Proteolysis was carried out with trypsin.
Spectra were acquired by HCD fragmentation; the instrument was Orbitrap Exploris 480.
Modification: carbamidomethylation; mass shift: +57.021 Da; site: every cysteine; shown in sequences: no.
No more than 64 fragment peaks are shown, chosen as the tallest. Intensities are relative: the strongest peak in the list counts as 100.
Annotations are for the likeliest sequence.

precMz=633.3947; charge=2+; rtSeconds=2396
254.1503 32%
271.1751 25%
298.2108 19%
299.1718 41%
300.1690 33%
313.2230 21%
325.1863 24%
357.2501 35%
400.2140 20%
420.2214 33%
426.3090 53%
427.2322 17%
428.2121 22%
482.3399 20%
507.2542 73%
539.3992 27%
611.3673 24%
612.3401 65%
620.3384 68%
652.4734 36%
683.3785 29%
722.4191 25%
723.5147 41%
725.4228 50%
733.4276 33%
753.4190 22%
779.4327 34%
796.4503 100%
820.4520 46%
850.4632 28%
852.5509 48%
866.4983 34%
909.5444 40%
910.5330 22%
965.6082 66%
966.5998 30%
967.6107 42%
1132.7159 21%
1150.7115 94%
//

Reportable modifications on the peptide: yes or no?
Modifications to report: none.

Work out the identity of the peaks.
y3: 357.2501
y9: 967.6107
b3: 299.1718
b4: 428.2121
b6: 612.3401
b7: 725.4228
b8: 796.4503
b9: 909.5444
b11: 1150.7115
b8-NH3: 779.4327
b11-H2O: 1132.7159
a3: 271.1751
int. ALL: 298.2108
int. ALK: 313.2230
int. LALK: 426.3090

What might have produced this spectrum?
ANIEALLALKLP
How sure: 0.99

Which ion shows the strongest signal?
The signal at m/z 796.4503 corresponds to b8, namely the first 8 residues (ANIEALLA), charge 1+.

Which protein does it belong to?
FeS assembly protein SufD (sufD, Q1DD58), residues 426 to 437.

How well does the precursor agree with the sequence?
The m/z calculates to 633.3950, so the error is -0.5 ppm.